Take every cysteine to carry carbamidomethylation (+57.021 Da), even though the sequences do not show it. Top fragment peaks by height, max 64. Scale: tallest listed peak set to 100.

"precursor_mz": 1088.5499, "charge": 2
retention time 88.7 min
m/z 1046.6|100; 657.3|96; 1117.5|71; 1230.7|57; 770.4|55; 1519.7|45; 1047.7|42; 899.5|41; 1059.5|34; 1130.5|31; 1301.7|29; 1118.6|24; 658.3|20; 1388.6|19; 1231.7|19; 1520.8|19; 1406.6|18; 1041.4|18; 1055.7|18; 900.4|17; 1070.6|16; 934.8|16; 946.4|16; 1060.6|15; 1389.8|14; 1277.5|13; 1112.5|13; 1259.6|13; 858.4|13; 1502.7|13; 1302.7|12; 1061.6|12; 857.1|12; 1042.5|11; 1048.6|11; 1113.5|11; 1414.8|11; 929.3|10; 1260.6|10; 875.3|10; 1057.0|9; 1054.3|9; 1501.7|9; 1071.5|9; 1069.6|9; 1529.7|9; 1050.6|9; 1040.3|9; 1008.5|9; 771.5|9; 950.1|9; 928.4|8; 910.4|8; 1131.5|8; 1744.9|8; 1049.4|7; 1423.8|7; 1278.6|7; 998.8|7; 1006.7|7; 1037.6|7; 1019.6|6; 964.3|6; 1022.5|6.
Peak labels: 657.3 y6+, 770.4 y7+ +L, 899.5 y8+ +E, 1046.6 y9+ +F, 1117.5 y10+ +A, 1230.7 y11+ +L, 1301.7 y12+ +A, 1414.8 y13+ +L, 1529.7 y14+ +D, 1744.9 y16+ +NT, 875.3 b9+, 946.4 b10+ +A, 1059.5 b11+ +L, 1130.5 b12+ +A, 1277.5 b13+ +F, 1406.6 b14+ +E, 1519.7 b15+ +L, 858.4 b9-NH3+, 928.4 b10-H2O+, 929.3 b10-NH3+, 1041.4 b11-H2O+, 1112.5 b12-H2O+, 1259.6 b13-H2O+, 1388.6 b14-H2O+, 1501.7 b15-H2O+, 1502.7 b15-NH3+, 658.3 y6+ 13C, 771.5 y7+ 13C, 900.4 y8+ 13C, 1042.5 b11-H2O+ 13C, 1047.7 y9+ 13C, 1060.6 b11+ 13C, 1118.6 y10+ 13C, 1131.5 b12+ 13C, 1231.7 y11+ 13C, 1260.6 b13-H2O+ 13C, 1278.6 b13+ 13C, 1302.7 y12+ 13C, 1520.8 b15+ 13C
Suggested sequence: AADSSNTDLALAFELPGGWLK (almost certain)
Theoretical neutral mass: 2175.0848 Da
Intensity explained: 80%
Bonds covered: 10 of 20
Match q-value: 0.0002

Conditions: Protease: trypsin. The fragmentation method was CID. Fragment tolerance: 0.5 m/z.